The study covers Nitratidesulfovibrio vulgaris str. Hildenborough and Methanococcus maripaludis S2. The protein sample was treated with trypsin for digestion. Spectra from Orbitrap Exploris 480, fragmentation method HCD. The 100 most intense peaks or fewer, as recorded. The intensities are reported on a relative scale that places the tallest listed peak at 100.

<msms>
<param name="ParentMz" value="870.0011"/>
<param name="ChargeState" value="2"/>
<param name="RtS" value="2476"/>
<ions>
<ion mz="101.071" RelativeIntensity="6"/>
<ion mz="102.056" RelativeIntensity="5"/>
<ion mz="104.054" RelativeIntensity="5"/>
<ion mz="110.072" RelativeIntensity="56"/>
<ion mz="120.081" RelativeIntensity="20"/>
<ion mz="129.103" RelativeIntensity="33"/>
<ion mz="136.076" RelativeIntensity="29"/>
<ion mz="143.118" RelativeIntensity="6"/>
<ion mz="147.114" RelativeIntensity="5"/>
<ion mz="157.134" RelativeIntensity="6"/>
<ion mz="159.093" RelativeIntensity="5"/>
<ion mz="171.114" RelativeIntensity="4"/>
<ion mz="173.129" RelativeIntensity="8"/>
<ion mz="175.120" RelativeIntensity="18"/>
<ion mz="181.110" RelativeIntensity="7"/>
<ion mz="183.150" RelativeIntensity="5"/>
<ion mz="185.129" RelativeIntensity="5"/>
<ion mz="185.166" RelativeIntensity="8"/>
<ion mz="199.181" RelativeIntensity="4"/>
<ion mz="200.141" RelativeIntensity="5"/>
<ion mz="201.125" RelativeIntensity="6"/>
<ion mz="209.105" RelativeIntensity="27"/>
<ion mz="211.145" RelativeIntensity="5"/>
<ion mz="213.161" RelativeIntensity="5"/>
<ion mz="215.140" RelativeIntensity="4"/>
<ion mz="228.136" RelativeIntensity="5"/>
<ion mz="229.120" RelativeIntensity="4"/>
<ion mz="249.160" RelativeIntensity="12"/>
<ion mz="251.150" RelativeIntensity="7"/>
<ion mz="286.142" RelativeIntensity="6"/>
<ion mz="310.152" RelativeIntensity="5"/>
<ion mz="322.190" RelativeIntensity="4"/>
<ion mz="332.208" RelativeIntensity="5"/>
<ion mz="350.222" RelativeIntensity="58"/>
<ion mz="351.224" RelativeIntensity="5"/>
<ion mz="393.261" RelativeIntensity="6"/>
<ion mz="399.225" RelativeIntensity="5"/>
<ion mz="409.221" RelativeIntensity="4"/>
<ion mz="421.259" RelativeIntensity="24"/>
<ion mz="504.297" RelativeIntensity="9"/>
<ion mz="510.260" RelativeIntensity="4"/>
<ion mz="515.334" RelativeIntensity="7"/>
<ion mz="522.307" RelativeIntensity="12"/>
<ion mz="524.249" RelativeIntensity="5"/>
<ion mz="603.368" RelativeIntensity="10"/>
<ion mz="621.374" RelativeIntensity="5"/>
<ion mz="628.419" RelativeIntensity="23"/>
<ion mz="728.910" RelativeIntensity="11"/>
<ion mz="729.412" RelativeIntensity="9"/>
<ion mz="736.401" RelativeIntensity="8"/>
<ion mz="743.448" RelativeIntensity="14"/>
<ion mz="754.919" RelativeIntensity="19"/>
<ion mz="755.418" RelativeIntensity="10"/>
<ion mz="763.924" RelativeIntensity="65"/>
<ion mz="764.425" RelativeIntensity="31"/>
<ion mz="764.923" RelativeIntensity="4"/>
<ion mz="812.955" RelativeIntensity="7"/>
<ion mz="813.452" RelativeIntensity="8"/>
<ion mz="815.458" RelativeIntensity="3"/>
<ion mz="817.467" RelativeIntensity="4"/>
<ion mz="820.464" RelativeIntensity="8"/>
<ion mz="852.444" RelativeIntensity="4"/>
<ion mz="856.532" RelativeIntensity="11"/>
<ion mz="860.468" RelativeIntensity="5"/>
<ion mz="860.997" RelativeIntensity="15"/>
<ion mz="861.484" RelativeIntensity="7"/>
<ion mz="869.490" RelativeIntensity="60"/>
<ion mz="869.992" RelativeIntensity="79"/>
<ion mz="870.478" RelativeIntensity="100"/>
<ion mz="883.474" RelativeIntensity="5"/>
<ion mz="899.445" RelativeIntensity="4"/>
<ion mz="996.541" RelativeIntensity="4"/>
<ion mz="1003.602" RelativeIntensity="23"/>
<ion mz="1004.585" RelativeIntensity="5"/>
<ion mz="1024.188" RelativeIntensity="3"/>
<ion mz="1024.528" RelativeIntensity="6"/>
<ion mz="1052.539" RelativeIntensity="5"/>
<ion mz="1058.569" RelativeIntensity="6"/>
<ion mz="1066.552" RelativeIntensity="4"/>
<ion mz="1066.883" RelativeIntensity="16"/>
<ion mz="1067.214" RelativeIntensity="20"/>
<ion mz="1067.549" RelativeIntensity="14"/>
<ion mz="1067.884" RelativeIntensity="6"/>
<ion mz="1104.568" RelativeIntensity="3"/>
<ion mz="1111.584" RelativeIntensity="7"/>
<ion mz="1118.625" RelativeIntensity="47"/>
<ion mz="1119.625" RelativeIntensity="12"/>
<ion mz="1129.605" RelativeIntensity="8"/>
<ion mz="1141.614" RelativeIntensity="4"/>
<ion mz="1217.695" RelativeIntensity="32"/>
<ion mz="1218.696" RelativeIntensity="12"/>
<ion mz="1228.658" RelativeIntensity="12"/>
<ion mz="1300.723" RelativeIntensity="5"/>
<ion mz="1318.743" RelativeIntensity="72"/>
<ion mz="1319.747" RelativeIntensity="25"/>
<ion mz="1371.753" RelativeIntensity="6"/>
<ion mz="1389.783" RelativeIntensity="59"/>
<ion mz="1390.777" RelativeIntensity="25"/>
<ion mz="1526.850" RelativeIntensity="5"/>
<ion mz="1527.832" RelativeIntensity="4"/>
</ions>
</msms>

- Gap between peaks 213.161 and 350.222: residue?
  The separation is 137.061, consistent with histidine (H) at residue mass 137.059.

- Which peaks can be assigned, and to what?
  175.120 -> y1, 515.334 -> y5, 628.419 -> y6, 743.448 -> y7, 856.532 -> y8, 1003.602 -> y9, 1118.625 -> y10, 1217.695 -> y11, 1318.743 -> y12, 1389.783 -> y13, 1526.850 -> y14, 763.924 -> y14++, 820.464 -> y15++, 213.161 -> b2, 350.222 -> b3, 421.259 -> b4, 522.307 -> b5, 621.374 -> b6, 736.401 -> b7, 883.474 -> b8, 1111.584 -> b10, 1300.723 -> y12-H2O, 754.919 -> y14-H2O++, 332.208 -> b3-H2O, 504.297 -> b5-H2O, 603.368 -> b6-H2O, 185.166 -> a2, 393.261 -> a4, 860.997 -> parent-H2O++, 861.484 -> parent-NH3++, 143.118 -> internal-GL-CO, 157.134 -> internal-IA-CO, 171.114 -> internal-GL, 173.129 -> internal-TV-CO, 181.110 -> internal-HA-CO, 185.129 -> internal-IA, 201.125 -> internal-TV, 209.105 -> internal-HA, 229.120 -> internal-ID, 251.150 -> internal-LH, 310.152 -> internal-HAT, 322.190 -> internal-LHA, 409.221 -> internal-HATV, 110.072 -> imm H, 120.081 -> imm F, 351.224 -> b3 M+1, 755.418 -> y14-H2O++ M+1, 764.425 -> y14++ M+1, 764.923 -> y14++ M+2, 1119.625 -> y10 M+1, 1218.696 -> y11 M+1, 1319.747 -> y12 M+1, 1390.777 -> y13 M+1

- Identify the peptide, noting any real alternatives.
  1. VLHATVDFIDIAGLVR (99%)

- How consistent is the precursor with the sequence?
  m/z calculated: 869.9962. Resulting error: +5.7 ppm.

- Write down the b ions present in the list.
  b2, b3, b4, b5, b6, b7, b8 and b10.